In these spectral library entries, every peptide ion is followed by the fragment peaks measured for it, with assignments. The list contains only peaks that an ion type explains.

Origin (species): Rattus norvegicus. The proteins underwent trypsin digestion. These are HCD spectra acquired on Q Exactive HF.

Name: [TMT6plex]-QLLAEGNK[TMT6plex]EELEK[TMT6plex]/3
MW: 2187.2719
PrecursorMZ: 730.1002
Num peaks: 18
230.17 100 whole tag
358.23 31 b1
376.28 54 y1
471.31 19 b2
505.32 27 y2
584.40 17 b3
618.41 15 y3
655.44 9 b4
702.91 25 y8^2+
724.42 32 prec-NH3^3+
777.43 11 b10-NH3^2+
784.47 12 b5
785.94 13 b10^2+
802.95 19 y10^2+
859.49 25 y11^2+
907.00 12 b12^2+
907.52 11 y12-NH3^2+
916.03 28 y12^2+
How sure: 0.99

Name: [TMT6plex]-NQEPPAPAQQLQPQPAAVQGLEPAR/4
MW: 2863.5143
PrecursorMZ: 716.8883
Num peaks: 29
101.07 16 immonium Q
102.06 8 immonium E
141.10 8 internal PA-CO
169.10 15 internal PA
175.12 12 y1
198.12 7 internal QP-CO
226.12 41 internal QP
230.17 26 whole tag
240.14 12 internal APA
266.15 11 internal PPA
297.16 23 internal PAQ
343.21 24 y3
370.21 7 internal QQL
425.22 23 internal PAQQ
538.30 11 internal PAQQL
554.81 12 y11^2+
573.32 7 a3
601.32 100 b3
642.36 37 y6
666.36 22 internal PAQQLQ
698.36 13 b4
770.42 31 y7
838.47 14 a6
866.46 82 b6
869.48 16 y8
940.53 17 y9
1034.54 9 b8
1108.61 64 y11
1333.72 27 y13
How sure: 0.99

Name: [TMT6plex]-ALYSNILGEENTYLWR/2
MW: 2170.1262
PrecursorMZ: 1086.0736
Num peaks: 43
136.08 7 immonium Y
159.09 8 immonium W
175.12 51 y1
230.17 64 whole tag
273.21 33 a1
301.21 96 b1
344.17 18 y2-NH3
361.20 16 y2
386.30 21 a2
414.29 100 b2
457.26 6 y3-NH3
474.28 11 y3
549.36 14 a3
577.36 66 b3
637.34 10 y4
664.39 27 b4
738.40 8 y5
760.43 7 b5-H2O
778.43 60 b5
852.44 23 y6
863.52 13 a6
891.51 59 b6
981.48 25 y7
1004.60 45 b7
1061.62 9 b8
1077.07 23 prec-H2O^2+
1077.57 54 prec-NH3^2+
1110.53 8 y8
1167.55 55 y9
1190.67 16 b9
1280.63 44 y10
1319.70 10 b10
1393.71 15 y11
1433.76 6 b11
1507.76 17 y12
1534.79 5 b12
1594.79 37 y13
1697.86 5 b13
1698.86 7 b13 M+1
1757.84 30 y14
1758.85 35 y14 M+1
1870.95 18 y15
1997.01 5 b15
How sure: 0.99

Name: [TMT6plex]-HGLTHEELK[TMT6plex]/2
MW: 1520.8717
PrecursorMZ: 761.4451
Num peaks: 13
230.17 100 whole tag
367.23 33 b1
376.28 67 y1
424.25 15 b2
489.37 14 y2
537.34 30 b3
618.41 12 y3
638.38 12 b4
747.46 16 y4
752.45 14 prec-H2O^2+
884.50 18 y5
985.57 14 y6
1155.68 35 y8
How sure: 0.99

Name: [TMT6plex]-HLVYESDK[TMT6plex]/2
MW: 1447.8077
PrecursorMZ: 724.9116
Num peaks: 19
110.07 10 immonium H
136.08 17 immonium Y
230.17 100 whole tag
339.23 15 a1
367.23 66 b1
376.28 72 y1
452.32 6 a2
480.31 54 b2
491.30 6 y2
578.33 21 y3
579.38 40 b3
707.37 16 y4
715.91 13 prec-H2O^2+
742.44 10 b4
852.44 4 y5-H2O
870.44 39 y5
969.51 42 y6
1073.55 25 b7
1082.59 40 y7
How sure: 0.99

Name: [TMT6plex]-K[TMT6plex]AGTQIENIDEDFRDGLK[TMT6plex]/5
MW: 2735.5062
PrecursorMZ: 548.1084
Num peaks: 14
102.06 7 immonium E
120.08 100 immonium F
230.17 16 whole tag
376.28 20 y1
472.80 35 b5^2+
482.79 13 y6^2+
529.34 15 b6^2+
540.31 10 y7^2+
593.86 11 b7^2+
604.83 10 y8^2+
650.89 17 b8^2+
662.34 30 y9^2+
718.88 5 y10^2+
775.91 12 y11^2+
How sure: 0.99